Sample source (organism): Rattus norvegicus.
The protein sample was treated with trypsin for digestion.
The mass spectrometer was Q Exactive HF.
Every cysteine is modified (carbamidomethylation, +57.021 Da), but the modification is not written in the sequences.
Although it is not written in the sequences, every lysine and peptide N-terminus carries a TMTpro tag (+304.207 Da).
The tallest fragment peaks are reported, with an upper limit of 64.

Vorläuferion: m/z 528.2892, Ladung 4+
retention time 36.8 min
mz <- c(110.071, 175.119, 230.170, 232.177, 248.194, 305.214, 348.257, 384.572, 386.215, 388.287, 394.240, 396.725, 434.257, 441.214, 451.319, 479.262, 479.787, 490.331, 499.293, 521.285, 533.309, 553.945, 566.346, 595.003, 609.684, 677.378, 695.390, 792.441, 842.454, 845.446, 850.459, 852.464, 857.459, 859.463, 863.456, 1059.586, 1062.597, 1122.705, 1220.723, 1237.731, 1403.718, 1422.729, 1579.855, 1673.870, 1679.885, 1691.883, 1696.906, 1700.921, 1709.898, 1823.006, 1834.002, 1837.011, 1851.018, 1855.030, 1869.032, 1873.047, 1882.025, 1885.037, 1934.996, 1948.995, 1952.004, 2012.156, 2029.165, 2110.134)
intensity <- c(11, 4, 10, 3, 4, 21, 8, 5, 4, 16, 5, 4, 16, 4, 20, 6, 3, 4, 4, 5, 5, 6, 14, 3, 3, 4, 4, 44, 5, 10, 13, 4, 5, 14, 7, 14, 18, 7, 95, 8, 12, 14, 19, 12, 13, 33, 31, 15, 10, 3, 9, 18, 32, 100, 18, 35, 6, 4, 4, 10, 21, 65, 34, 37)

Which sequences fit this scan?
EERKS[Phospho]PEDK
Probability correct: 99%
Alternatives: none

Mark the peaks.
| m/z | ion |
|---|---|
| 305.214 | whole tag |
| 384.572 | b4+++ |
| 396.725 | y4++ |
| 434.257 | b1 |
| 451.319 | y1 |
| 553.945 | b8+++ |
| 566.346 | y2 |
| 677.378 | y3-H2O |
| 695.390 | y3 |
| 792.441 | y4 |
| 1220.723 | b5-H3PO4 |
| 2110.134 | precursor |

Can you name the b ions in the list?
b1, b4 and b8.

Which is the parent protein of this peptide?
SH3 and multiple ankyrin repeat domains protein 3 (Shank3, Q9JLU4), residues 1185 to 1193; it is shared, with other genes numbering 1.

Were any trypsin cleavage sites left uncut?
The count is 2, after R3 and K4.

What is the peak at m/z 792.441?
The peak at m/z 792.441 belongs to y4, i.e. the last 4 residues (PEDK), charge 1+.